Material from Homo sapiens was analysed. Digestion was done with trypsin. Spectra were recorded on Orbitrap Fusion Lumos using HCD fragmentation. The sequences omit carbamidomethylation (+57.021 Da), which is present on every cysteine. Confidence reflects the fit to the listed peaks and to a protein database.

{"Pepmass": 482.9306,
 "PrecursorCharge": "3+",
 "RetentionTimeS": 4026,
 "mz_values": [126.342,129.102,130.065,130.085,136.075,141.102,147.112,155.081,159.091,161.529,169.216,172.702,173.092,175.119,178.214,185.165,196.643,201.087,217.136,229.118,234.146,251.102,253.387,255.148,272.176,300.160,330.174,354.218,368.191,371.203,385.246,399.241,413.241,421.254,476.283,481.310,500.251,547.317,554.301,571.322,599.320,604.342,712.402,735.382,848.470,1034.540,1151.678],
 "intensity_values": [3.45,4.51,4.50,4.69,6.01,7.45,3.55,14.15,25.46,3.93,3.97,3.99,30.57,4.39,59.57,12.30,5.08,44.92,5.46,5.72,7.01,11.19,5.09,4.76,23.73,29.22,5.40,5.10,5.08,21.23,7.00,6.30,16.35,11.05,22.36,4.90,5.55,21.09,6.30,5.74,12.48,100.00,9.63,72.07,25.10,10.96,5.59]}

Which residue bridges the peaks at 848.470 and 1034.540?
Observed difference: 186.070. Matching residue: tryptophan (W). Residue mass: 186.079.

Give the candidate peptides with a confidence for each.
AEVLWLMGAK(gg)SK 0.99

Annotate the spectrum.
y1 (147.112) | y2 (234.146) | y3 (476.283) | y4 (547.317) | y5 (604.342) | y6 (735.382) | y6²⁺ (368.191) | y7 (848.470) | y8 (1034.540) | b2 (201.087) | b3 (300.160) | b4 (413.241) | b5 (599.320) | b6 (712.402) | y1-H2O (129.102) | y1-NH3 (130.085) | a2 (173.092) | a4 (385.246) | a5 (571.322) | internal-EV (229.118) | internal-GAK(gg) (371.203) | internal-VLW (399.241) | imm. W (159.091)

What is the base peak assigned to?
You are looking at y5 at m/z 604.342, which corresponds to the last 5 residues (GAKSK), charge 1+.

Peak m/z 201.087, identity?
The identity of the m/z 201.087 peak is b2: the first 2 residues (AE), charge 1+.

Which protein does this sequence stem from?
Pre-mRNA-processing factor 6 (PRPF6, O94906), residues 607 to 618.